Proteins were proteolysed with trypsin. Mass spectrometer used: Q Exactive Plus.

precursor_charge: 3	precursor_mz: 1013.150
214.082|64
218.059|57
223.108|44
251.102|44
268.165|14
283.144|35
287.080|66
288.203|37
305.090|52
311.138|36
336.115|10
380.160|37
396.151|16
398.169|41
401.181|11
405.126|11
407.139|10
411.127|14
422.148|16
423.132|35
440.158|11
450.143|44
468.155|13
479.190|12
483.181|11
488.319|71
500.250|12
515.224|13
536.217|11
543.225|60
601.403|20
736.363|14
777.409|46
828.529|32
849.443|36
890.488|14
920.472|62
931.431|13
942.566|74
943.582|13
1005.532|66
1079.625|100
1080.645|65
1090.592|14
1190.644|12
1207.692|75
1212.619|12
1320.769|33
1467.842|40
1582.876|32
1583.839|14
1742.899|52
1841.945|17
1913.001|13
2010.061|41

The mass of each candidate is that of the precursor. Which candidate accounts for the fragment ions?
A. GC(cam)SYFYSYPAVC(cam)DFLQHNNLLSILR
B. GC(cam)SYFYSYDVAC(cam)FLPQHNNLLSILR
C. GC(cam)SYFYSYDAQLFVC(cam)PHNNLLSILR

A, that is, GC(cam)SYFYSYPAVC(cam)DFLQHNNLLSILR. Matched b and y ions: 17 for A, 12 for B and 12 for C.

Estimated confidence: confident, 99%
Fragment matches:
  218.059 b2
  223.108 int(SY-CO)
  251.102 int(SY)
  268.165 int(PAV)
  283.144 int(YF-CO)
  287.080 b3-H2O
  288.203 y2
  305.090 b3
  311.138 int(YF)
  380.160 int(SYF-H2O)
  398.169 int(SYF)
  423.132 int(C(cam)DF)
  440.158 a4
  450.143 b4-H2O
  468.155 b4
  488.319 y4
  536.217 int(C(cam)DFL)
  543.225 int(PAVC(cam)D)
  601.403 y5
  828.529 y7
  942.566 y8
  1005.532 y17++
  1079.625 y9
  1207.692 y10
  1320.769 y11
  1467.842 y12
  1582.876 y13
  1742.899 y14
  1913.001 y16
  2010.061 y17